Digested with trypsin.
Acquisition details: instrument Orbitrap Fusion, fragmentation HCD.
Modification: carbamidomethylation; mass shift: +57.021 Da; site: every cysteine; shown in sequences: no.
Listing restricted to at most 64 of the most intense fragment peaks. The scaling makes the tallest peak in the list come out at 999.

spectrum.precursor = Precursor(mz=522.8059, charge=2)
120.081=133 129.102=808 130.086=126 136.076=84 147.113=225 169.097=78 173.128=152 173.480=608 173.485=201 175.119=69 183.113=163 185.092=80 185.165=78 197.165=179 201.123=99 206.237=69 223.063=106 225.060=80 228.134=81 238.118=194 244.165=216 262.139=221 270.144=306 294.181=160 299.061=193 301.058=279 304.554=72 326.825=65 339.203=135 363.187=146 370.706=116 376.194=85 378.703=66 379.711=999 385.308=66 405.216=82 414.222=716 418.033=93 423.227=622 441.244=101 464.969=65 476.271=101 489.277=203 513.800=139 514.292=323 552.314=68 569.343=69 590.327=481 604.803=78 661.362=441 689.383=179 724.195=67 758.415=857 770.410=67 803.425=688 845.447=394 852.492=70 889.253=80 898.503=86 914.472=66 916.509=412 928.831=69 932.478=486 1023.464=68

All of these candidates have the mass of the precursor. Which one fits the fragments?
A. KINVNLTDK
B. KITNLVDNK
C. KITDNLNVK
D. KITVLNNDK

(A)

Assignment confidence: confident
Assignments: y1 +K 147.113, y2 +D 262.139, y3 +T 363.187, y4 +L 476.271, y6 +VN 689.383, y7 +N 803.425, y8 +I 916.509, b5 569.343, b8 +LTD 898.503, y1-H2O 129.102, y1-NH3 130.086, b3-NH3 339.203, b5-NH3 552.314, b8-NH3++ 441.244, precursor-H2O++ 513.800, precursor-NH3++ 514.292